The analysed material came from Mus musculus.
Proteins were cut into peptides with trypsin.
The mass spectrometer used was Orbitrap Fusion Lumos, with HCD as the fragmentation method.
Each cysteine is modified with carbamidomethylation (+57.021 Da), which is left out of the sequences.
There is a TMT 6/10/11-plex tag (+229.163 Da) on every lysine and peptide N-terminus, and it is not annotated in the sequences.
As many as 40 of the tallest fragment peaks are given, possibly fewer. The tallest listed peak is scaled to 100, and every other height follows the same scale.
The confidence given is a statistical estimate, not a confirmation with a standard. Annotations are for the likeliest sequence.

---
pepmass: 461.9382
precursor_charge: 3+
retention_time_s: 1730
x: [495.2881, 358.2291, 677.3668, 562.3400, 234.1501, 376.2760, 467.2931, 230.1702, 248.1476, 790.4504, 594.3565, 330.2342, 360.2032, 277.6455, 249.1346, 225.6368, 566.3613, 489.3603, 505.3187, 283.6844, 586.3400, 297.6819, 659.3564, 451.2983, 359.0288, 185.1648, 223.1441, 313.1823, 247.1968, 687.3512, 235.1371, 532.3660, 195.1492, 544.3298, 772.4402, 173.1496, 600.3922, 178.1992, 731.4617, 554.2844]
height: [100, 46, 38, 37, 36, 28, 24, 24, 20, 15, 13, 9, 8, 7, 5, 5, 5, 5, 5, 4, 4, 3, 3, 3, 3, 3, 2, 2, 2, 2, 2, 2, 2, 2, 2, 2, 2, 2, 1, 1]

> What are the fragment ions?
[(376.2760, "y1"), (505.3187, "y2"), (562.3400, "y3"), (677.3668, "y4"), (790.4504, "y5"), (358.2291, "b1"), (495.2881, "b2"), (248.1476, "b2^2"), (594.3565, "b3"), (297.6819, "b3^2"), (544.3298, "y3-H2O"), (659.3564, "y4-H2O"), (772.4402, "y5-H2O"), (330.2342, "a1"), (467.2931, "a2"), (566.3613, "a3"), (230.1702, "cleaved tag")]

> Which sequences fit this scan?
QHVIDGEK
Assignment confidence: 99%

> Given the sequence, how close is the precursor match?
By calculation the m/z is 461.9381, which means an error of +0.3 ppm.